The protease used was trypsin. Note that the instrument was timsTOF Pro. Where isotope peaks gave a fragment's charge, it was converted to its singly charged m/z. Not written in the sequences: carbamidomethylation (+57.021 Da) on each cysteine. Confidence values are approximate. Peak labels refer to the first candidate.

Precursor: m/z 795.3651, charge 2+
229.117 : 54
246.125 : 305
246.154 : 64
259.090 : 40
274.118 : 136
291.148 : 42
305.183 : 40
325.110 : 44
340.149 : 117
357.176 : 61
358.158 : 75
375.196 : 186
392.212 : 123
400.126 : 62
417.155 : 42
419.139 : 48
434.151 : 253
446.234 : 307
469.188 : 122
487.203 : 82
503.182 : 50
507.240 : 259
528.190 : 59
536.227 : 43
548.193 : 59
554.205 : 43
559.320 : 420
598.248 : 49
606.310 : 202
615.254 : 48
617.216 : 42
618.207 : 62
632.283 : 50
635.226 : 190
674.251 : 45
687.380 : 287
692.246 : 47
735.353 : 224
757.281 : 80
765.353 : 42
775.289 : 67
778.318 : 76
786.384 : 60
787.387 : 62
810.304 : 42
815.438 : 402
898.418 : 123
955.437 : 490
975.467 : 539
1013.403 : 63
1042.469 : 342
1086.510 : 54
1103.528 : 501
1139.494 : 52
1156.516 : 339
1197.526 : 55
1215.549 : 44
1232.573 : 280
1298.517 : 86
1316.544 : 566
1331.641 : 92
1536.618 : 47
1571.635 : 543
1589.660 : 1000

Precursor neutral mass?
Computed: 1588.716 Da. Method: (m/z − 1.00728) × 2.

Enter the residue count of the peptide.
Residues: 13.

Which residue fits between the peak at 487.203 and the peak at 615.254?
A difference of 128.051 is observed; it matches glutamine (Q), residue mass 128.059.

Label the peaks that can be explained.
246.154 y2 | 375.196 y3 | 446.234 y4 | 559.320 y5 | 687.380 y6 | 815.438 y7 | 975.467 y8 | 1103.528 y9 | 1232.573 y10 | 1331.641 y11 | 259.090 b2 | 358.158 b3 | 487.203 b4 | 615.254 b5 | 775.289 b6 | 1215.549 b10 | 1086.510 y9-NH3 | 340.149 b3-H2O | 469.188 b4-H2O | 757.281 b6-H2O | 1013.403 b8-H2O | 1197.526 b10-H2O | 357.176 int VEQ | 417.155 int QCQ

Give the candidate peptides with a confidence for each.
EEVEQCQQLAEAR
Reliability: 0.99

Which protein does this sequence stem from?
FYVE and coiled-coil domain-containing protein 1 (FYCO1, Q9BQS8), residues 714 to 726.